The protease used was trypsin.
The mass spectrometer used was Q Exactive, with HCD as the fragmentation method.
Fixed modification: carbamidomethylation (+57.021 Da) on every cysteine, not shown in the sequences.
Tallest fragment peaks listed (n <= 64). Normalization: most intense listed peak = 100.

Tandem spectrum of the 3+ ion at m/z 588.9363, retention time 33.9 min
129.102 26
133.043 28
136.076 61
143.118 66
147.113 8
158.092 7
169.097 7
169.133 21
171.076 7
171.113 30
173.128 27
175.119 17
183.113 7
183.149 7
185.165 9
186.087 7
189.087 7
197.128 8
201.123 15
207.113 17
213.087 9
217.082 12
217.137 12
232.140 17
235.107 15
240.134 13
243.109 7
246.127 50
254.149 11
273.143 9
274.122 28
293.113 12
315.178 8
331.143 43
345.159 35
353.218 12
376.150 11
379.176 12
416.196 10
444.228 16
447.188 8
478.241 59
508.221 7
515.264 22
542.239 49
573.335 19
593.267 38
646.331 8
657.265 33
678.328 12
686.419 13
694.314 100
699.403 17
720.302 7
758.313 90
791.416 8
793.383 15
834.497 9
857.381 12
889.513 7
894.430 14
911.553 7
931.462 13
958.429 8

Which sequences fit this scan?
1. AVCIAYETVTDYM(+15.99)GR	0.99

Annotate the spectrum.
* 133.043 = imm. C(cam)
* 136.076 = imm. Y
* 143.118 = a2
* 158.092 = y1-NH3
* 171.113 = b2
* 175.119 = y1
* 232.140 = y2
* 315.178 = y3-CH4SO
* 331.143 = b3
* 345.159 = int CIA
* 379.176 = y3
* 444.228 = b4
* 478.241 = y4-CH4SO
* 508.221 = int CIAY
* 515.264 = b5
* 542.239 = y4
* 593.267 = y5-CH4SO
* 657.265 = y5
* 678.328 = b6
* 694.314 = y6-CH4SO
* 758.313 = y6
* 793.383 = y7-CH4SO
* 857.381 = y7
* 894.430 = y8-CH4SO
* 958.429 = y8

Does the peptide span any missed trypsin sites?
None.

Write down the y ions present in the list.
y1, y2, y3, y4, y5, y6, y7 and y8.

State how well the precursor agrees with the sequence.
m/z (calc) = 588.9359; error = +0.7 ppm.

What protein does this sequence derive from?
Alanine dehydrogenase (aladh, B6ENN0), residues 112 to 126.